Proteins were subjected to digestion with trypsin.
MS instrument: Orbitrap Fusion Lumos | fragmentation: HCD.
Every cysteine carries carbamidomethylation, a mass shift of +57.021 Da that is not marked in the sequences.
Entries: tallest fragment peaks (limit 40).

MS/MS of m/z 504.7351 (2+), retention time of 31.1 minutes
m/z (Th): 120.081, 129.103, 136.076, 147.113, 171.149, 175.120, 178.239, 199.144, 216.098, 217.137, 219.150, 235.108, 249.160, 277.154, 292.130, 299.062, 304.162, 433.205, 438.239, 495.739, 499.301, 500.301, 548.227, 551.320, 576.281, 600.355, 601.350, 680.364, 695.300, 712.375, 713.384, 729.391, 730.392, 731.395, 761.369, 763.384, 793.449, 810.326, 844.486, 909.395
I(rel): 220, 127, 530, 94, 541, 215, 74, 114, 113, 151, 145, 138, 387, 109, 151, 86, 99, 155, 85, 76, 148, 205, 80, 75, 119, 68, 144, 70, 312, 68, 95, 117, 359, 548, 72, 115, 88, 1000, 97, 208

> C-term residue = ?
The residue is arginine (R).

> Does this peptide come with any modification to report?
Modifications to report: none.

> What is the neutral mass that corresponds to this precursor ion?
The expression (m/z − 1.00728) × 2 evaluates to 1007.456 Da.

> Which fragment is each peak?
175.120,y1 +R
304.162,y2 +E
433.205,y3 +E
548.227,y4 +D
695.300,y5 +F
810.326,y6 +D
909.395,y7 +V
199.144,b2 +VV
171.149,a2
120.081,imm(F)

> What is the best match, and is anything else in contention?
VVDFDEER (99%)
Probable second peptide in the scan: TNLEIYQK [z=2] - y1 147.113, b2 216.098, y3 438.239, y4 551.320, y5 680.364, y6 793.449